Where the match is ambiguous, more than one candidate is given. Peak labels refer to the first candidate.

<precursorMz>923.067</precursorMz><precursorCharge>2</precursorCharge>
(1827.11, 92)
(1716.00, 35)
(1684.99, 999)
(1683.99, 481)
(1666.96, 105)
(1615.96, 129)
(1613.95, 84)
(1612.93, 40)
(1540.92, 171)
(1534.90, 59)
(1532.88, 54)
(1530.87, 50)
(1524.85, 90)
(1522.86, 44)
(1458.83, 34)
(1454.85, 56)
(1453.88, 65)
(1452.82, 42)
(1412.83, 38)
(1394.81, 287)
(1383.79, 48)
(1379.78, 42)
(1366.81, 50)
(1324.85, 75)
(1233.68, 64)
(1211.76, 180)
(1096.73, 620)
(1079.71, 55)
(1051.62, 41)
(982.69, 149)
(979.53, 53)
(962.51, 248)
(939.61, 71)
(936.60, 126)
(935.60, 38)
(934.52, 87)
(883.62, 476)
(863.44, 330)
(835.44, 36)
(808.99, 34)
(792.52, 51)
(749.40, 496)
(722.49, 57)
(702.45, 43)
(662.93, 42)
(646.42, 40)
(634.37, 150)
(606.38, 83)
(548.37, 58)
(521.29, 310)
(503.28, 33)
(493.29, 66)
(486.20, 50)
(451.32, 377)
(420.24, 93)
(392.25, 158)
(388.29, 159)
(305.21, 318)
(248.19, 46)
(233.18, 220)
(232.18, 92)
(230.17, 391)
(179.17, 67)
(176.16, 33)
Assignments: intact tag 305.21, b1 392.25, y1 451.32, a2 493.29, b2-H2O 503.28, b2 521.29, y5(2+) 606.38, b3 634.37, internal NVK(tmtpro) 646.42, y6(2+) 662.93, b4 749.40, a5 835.44, b5 863.44, y2 883.62, a6 934.52, b6 962.51, y3 982.69, y4-NH3 1079.71, y4 1096.73, y5 1211.76, y6 1324.85, a7 1366.81, b7 1394.81, y7 1453.88
Candidate peptides:
1) (tmtpro)-SEIDNVK(tmtpro)K(tmtpro): very strong
Elemental formula: C63[13C]21H144N14[15N]6O24
Calculated mass: 1844.1189 Da
Cleavages seen: 7 of 7
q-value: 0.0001
Stretches of unproven order: none

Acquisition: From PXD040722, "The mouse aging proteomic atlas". organism=Mus musculus. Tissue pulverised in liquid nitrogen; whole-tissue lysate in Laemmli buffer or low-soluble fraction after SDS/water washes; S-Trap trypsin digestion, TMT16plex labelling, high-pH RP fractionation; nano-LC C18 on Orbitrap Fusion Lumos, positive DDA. Sample details: strain: C57BL/6J; genotype: wild type; mixed in run: ages 6, 15, 24 and 30 months. Digestion protease: trypsin. The instrument was Orbitrap Fusion Lumos.